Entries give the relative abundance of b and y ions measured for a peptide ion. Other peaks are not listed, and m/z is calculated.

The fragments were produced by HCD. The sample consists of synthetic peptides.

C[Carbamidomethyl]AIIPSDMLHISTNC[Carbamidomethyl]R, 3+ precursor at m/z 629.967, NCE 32
175.119 11 y(1)
232.075 43 b(2)
345.159 60 b(3)
444.211 10 y(7)^2
550.240 4 y(4)
566.273 2 y(9)^2
623.787 3 y(10)^2
637.272 33 y(5)
667.303 11 y(11)^2
715.829 100 y(12)^2
750.356 29 y(6)
772.371 19 y(13)^2
887.415 33 y(7)
1000.499 17 y(8)
1430.651 3 y(12)

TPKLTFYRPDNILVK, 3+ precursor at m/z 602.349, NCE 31
147.113 100 y(1)
199.108 30 b(2)
246.181 60 y(2)
327.203 23 b(3)
359.265 13 y(3)
399.740 3 y(7)^2
440.287 20 b(4)
477.790 2 y(8)^2
504.287 3 b(8)^2
541.334 4 b(5)
559.322 7 y(9)^2
586.392 12 y(5)
610.327 10 b(10)^2
632.856 10 y(10)^2
667.349 56 b(11)^2
683.380 62 y(11)^2
723.891 59 b(12)^2
739.922 82 y(12)^2
780.433 38 b(13)^2
798.472 9 y(7)
803.969 44 y(13)^2
829.967 9 b(14)^2
852.496 7 y(14)^2
1219.647 5 b(10)
1559.858 2 b(13)

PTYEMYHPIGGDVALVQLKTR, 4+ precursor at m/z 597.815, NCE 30
175.119 15 y(1)
199.108 41 b(2)
276.167 16 y(2)
323.206 6 y(5)^2
362.171 4 b(3)
372.740 30 y(6)^2
404.262 39 y(3)
429.282 19 y(7)^2
461.692 18 b(7)^2
464.801 12 y(8)^2
489.628 58 y(14)^3
491.214 11 b(4)
514.335 10 y(9)^2
517.346 48 y(4)
535.314 7 y(15)^3
566.760 5 b(9)^2
600.359 5 y(11)^2
622.254 8 b(5)
628.870 55 y(12)^2
633.349 10 y(17)^3
645.404 100 y(5)
676.363 25 y(18)^3
681.295 47 b(12)^2
685.412 16 y(13)^2
730.717 48 y(19)^3
733.938 89 y(14)^2
744.473 56 y(6)
764.400 48 y(20)^3
766.348 57 b(14)^2
785.317 16 b(6)
802.468 14 y(15)^2
822.890 12 b(15)^2
857.557 28 y(7)
922.376 16 b(7)
928.594 12 y(8)
949.519 9 y(17)^2
1014.041 7 y(18)^2
1256.732 5 y(12)

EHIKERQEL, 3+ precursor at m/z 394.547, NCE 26
132.102 64 y(1)
267.109 50 b(2)
380.193 16 b(3)
397.219 6 b(6)^2
401.725 67 y(6)^2
458.267 81 y(7)^2
461.249 29 b(7)^2
525.770 100 b(8)^2
526.796 44 y(8)^2
545.304 12 y(4)
674.347 30 y(5)
802.442 26 y(6)

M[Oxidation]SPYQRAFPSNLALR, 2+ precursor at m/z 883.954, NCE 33
175.119 100 y(1)
288.203 16 y(2)
636.862 17 y(11)^2
766.920 45 y(13)^2
770.452 62 y(7)
810.436 46 y(14)^2
917.520 31 y(8)
988.557 41 y(9)
997.456 23 b(8)
1592.789 14 b(14)

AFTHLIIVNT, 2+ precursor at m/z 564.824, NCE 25
120.066 15 y(1)
234.108 48 y(2)
333.177 8 y(3)
398.739 4 b(7)^2
446.261 3 y(4)
448.274 9 b(8)^2
457.219 4 b(4)
505.295 9 b(9)^2
570.303 14 b(5)
683.388 37 b(6)
796.472 82 b(7)
895.540 100 b(8)
1009.583 21 b(9)

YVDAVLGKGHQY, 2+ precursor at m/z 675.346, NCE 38
182.081 6 y(1)
263.139 45 b(2)
310.140 14 y(2)
345.172 3 y(6)^2
378.166 100 b(3)
401.714 3 y(7)^2
447.199 34 y(3)
449.203 37 b(4)
451.248 5 y(8)^2
504.220 27 y(4)
544.280 4 y(10)^2
548.271 5 b(5)
632.315 22 y(5)
689.337 68 y(6)
802.421 62 y(7)
901.489 23 y(8)
903.493 3 b(9)
972.526 16 y(9)
1040.552 3 b(10)
1087.553 37 y(10)
1186.621 4 y(11)

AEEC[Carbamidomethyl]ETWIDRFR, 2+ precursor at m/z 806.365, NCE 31
175.119 41 y(1)
201.087 46 b(2)
322.187 31 y(2)
330.130 17 b(3)
446.743 6 y(6)^2
478.288 100 y(3)
490.160 9 b(4)
497.267 45 y(7)^2
561.788 6 y(8)^2
593.315 5 y(4)
619.203 8 b(5)
641.803 55 y(9)^2
645.775 1 b(10)^2
706.325 77 y(10)^2
720.250 12 b(6)
770.846 7 y(11)^2
892.479 5 y(6)
906.330 7 b(7)
993.526 5 y(7)
1019.414 3 b(8)
1122.569 2 y(8)
1134.441 6 b(9)
1290.542 7 b(10)
1437.610 6 b(11)

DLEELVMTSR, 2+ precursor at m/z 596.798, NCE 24
175.119 5 y(1)
229.118 50 b(2)
262.151 15 y(2)
358.161 33 b(3)
363.199 30 y(3)
482.742 11 y(8)^2
487.203 38 b(4)
494.239 91 y(4)
539.284 1 y(9)^2
593.308 100 y(5)
600.288 37 b(5)
699.356 21 b(6)
706.392 61 y(6)
830.396 2 b(7)
835.434 70 y(7)
931.444 2 b(8)
964.477 59 y(8)

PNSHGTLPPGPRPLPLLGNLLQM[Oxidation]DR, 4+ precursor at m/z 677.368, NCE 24
175.119 4 y(1)
283.124 3 y(4)^2
290.146 4 y(2)
297.635 1 b(6)^2
339.666 9 y(5)^2
354.177 2 b(7)^2
396.208 6 y(6)^2
402.704 3 b(8)^2
436.194 2 b(4)
437.181 10 y(3)
453.229 4 y(7)^2
474.593 4 b(14)^3
481.740 3 y(8)^2
506.944 6 b(15)^3
538.282 4 y(9)^2
544.639 5 b(16)^3
565.240 54 y(4)
582.333 10 b(17)^3
583.666 1 y(15)^3
594.263 1 b(6)
601.341 8 b(18)^3
639.355 10 b(19)^3
643.350 1 y(11)^2
667.375 11 y(18)^3
677.050 22 b(20)^3
678.324 100 y(5)
707.347 14 b(7)
711.386 25 b(14)^2
791.408 9 y(6)
806.442 2 b(23)^3
816.454 71 b(16)^2
832.457 2 y(23)^3
872.996 20 b(17)^2
874.996 2 y(15)^2
901.507 23 b(18)^2
903.506 3 y(16)^2
905.451 5 y(7)
952.033 7 y(17)^2
958.529 39 b(19)^2
962.472 13 y(8)
1000.559 2 y(18)^2
1015.071 9 b(20)^2
1071.613 2 b(21)^2

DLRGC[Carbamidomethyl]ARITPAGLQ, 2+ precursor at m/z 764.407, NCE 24
147.076 5 y(1)
229.118 1 b(2)
260.160 1 y(2)
317.182 1 y(3)
385.219 2 b(3)
485.272 4 y(5)
522.274 1 b(9)^2
586.320 1 y(6)
650.351 2 y(12)^2
691.372 7 b(13)^2
706.893 100 y(13)^2
1143.594 2 y(11)

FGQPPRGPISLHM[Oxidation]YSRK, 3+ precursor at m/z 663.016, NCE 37
147.113 49 y(1)
205.097 75 b(2)
333.156 71 b(3)
390.246 18 y(3)
419.205 52 y(6)^2
553.309 100 y(4)
624.332 17 y(10)^2
644.352 33 b(12)^2
683.362 36 b(6)
700.345 84 y(5)
740.384 30 b(7)
779.420 43 y(13)^2
827.946 86 y(14)^2
837.404 33 y(6)
920.486 15 y(16)^2
950.488 47 y(7)
1037.553 54 b(10)
1150.637 98 b(11)

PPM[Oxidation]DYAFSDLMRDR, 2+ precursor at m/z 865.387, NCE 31
175.119 100 y(1)
290.146 10 y(2)
342.148 3 b(3)
457.175 29 b(4)
555.772 3 y(9)^2
620.238 3 b(5)
637.303 61 y(10)^2
690.372 38 y(5)
694.817 6 y(11)^2
768.334 11 y(12)^2
778.331 13 b(13)^2
805.398 4 y(6)
816.861 33 y(13)^2
838.344 3 b(7)
892.431 5 y(7)
1039.499 4 y(8)
1040.403 16 b(9)
1110.536 6 y(9)
1273.599 17 y(10)
1555.656 16 b(13)